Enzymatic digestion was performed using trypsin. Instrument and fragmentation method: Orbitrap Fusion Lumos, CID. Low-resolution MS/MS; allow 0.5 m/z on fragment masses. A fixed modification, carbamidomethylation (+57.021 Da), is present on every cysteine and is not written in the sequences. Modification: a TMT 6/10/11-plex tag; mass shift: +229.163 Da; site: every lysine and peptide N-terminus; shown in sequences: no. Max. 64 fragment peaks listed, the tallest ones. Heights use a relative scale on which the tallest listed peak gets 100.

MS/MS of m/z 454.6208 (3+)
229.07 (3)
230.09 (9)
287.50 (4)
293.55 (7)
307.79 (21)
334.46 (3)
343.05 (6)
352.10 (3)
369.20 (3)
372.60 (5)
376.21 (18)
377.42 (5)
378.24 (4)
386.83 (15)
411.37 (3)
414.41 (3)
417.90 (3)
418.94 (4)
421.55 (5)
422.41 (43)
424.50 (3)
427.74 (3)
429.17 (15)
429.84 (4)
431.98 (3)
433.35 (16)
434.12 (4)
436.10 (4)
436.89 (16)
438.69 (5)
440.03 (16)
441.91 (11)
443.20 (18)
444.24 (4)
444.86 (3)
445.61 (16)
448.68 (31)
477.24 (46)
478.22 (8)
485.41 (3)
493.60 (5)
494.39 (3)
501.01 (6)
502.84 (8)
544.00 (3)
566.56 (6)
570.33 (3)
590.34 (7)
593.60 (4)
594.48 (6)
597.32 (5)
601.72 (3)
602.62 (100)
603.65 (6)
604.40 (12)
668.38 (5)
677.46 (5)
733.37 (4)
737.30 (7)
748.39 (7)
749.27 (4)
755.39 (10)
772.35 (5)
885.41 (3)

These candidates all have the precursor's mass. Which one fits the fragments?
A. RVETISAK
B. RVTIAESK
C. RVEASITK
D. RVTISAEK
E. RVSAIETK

C, namely RVEASITK.

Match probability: 0.99
Fragment assignments:
y1 376.21
y2 477.24
y3 590.34
y4 677.46
y5 748.39
b3^2 307.79
b5 772.35
b5^2 386.83
b6 885.41
b6^2 443.20
b5-NH3 755.39
p-H2O^3 448.68
y2 iso1 478.22
y5 iso1 749.27